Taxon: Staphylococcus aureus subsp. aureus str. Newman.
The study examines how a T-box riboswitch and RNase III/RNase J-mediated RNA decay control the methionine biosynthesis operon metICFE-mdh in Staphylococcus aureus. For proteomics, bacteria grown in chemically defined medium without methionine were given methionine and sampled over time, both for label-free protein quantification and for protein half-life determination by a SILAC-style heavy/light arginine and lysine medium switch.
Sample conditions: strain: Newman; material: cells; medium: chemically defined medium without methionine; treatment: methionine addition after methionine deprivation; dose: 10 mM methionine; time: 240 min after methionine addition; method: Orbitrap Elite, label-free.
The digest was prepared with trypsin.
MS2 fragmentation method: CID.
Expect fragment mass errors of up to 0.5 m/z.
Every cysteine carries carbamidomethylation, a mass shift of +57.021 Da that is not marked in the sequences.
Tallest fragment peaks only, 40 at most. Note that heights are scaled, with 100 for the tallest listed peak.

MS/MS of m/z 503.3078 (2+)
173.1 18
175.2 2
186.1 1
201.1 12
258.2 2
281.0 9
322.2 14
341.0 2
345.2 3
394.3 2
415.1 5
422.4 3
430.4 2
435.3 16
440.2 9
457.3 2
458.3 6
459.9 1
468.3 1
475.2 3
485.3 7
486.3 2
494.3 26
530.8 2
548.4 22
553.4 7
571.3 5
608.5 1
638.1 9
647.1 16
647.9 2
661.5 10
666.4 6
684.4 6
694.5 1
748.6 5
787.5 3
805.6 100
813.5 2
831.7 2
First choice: SIGSLLLFR
Assignment confidence: low, 50%
Lower-ranked matches: SLGSLLLFR, low, 50%
Observed mass: 1004.601 Da
Fragment assignments under the best match:
173.1,a2
175.2,y1
201.1,b2
258.2,b3
322.2,y2
345.2,b4
435.3,y3
440.2,b5-H2O
458.3,b5
494.3,precursor-H2O++
548.4,y4
553.4,b6-H2O
571.3,b6
661.5,y5
666.4,b7-H2O
684.4,b7
748.6,y6
787.5,y7-H2O
805.6,y7
813.5,b8-H2O